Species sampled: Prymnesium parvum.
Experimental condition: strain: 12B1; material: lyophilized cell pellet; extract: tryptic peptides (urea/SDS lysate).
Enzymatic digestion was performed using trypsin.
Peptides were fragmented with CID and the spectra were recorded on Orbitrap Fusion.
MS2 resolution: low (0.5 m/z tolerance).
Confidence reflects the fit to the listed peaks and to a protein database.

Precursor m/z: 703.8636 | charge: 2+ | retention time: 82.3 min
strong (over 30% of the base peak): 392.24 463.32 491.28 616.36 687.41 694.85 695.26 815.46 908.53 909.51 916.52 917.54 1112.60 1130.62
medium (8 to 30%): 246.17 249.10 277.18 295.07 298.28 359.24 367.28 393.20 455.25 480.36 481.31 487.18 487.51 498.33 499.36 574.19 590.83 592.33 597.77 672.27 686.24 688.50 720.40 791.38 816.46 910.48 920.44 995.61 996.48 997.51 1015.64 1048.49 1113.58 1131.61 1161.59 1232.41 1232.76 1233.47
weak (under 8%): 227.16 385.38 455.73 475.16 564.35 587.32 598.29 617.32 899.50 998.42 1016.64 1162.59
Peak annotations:
y2	246.17
a2	249.10
b2	277.18
y3	359.24
b3	392.24
b3 iso1	393.20
a4	463.32
y4	487.18
b4	491.28
a5	564.35
b5	592.33
y5-H2O	598.29
y5	616.36
y5 iso1	617.32
y6	687.41
y6 iso1	688.50
precursor-H2O++	695.26
b6	720.40
b7	791.38
y7	815.46
y7 iso1	816.46
y8-NH3	899.50
y8	916.52
y8 iso1	917.54
b8	920.44
y9	1015.64
y9 iso1	1016.64
b9	1048.49
y10	1130.62
y10 iso1	1131.61
b10	1161.59
b10 iso1	1162.59
b11	1232.76
Match: YLDVTQAEQLAR (firm)
Modifications: none; Elemental formula: C61H99N17O21; Precursor mass error: -5.3 ppm; Intensity explained: 60%; Backbone bonds with an ion: 10 of 11; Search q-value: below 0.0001; Protein's organism: Prymnesium parvum; Order not shown by the fragments: Y1-L2